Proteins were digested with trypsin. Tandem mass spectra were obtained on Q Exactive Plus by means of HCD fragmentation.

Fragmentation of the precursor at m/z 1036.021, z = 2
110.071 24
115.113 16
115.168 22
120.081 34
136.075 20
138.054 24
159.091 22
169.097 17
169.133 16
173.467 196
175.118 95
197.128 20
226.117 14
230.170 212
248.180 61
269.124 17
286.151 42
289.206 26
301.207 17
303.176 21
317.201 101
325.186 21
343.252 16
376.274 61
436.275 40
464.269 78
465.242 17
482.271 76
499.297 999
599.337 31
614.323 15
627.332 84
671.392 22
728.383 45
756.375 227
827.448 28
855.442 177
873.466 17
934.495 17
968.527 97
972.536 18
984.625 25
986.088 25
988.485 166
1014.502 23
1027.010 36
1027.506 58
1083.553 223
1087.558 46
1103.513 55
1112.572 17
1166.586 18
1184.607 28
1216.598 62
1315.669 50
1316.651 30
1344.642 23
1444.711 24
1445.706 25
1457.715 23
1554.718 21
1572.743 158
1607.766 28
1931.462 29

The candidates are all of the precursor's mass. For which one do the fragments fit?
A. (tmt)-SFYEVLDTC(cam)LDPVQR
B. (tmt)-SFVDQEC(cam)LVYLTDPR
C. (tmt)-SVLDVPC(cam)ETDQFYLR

(tmt)-SFYEVLDTC(cam)LDPVQR, listed as A.

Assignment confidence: 0.99
Explained peaks: Imm-F 120.081 | Imm-Y 136.075 | int PV-CO 169.133 | y1 175.118 | int PV 197.128 | intact tag 230.170 | y2-NH3 286.151 | a1 289.206 | y2 303.176 | b1 317.201 | int PVQ 325.186 | a2 436.275 | b2 464.269 | y4-NH3 482.271 | y4 499.297 | a3 599.337 | y5 614.323 | b3 627.332 | a4 728.383 | b4 756.375 | a5 827.448 | b5 855.442 | b6 968.527 | y8 988.485 | prec-H2O++ 1027.010 | prec-NH3++ 1027.506 | b7 1083.553 | y9 1103.513 | b8-H2O 1166.586 | b8 1184.607 | y10 1216.598 | y11 1315.669 | b9 1344.642 | y12 1444.711 | y12 iso1 1445.706 | b10 1457.715 | b11-H2O 1554.718 | b11 1572.743 | y13 1607.766